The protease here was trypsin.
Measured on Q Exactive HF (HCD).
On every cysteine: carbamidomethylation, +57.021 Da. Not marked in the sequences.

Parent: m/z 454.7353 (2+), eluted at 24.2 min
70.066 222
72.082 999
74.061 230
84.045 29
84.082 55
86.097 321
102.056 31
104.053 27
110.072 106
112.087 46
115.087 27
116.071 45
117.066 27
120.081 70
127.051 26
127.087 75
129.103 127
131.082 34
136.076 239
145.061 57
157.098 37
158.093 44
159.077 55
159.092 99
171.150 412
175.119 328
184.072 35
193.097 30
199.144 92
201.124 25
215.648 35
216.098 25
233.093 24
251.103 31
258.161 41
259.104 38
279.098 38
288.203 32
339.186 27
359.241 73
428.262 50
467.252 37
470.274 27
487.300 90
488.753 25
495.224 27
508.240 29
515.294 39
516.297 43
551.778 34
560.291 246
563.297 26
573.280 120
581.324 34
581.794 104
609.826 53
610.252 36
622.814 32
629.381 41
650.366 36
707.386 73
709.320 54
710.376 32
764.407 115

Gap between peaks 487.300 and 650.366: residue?
For a gap of 163.066, the match is tyrosine (Y), with residue mass 163.063.

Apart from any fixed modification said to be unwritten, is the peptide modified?
Yes - carbamylation on the N-terminus.

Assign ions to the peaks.
175.119 (y_1 +R), 288.203 (y_2 +L), 359.241 (y_3 +A), 487.300 (y_4 +Q), 650.366 (y_5 +Y), 707.386 (y_6 +G), 764.407 (y_7 +G), 145.061 (b_1 +(carb)-T), 259.104 (b_3 +GG), 158.093 (y_1-17), 470.274 (y_4-17), 184.072 (b_2-18), 117.066 (a_1), 74.061 (Imm-T), 84.045 (Imm-Q-17), 86.097 (Imm-L/I), 112.087 (Imm-R-17), 136.076 (Imm-Y)

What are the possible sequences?
(carb)-TGGYQALR
Confidence: 90%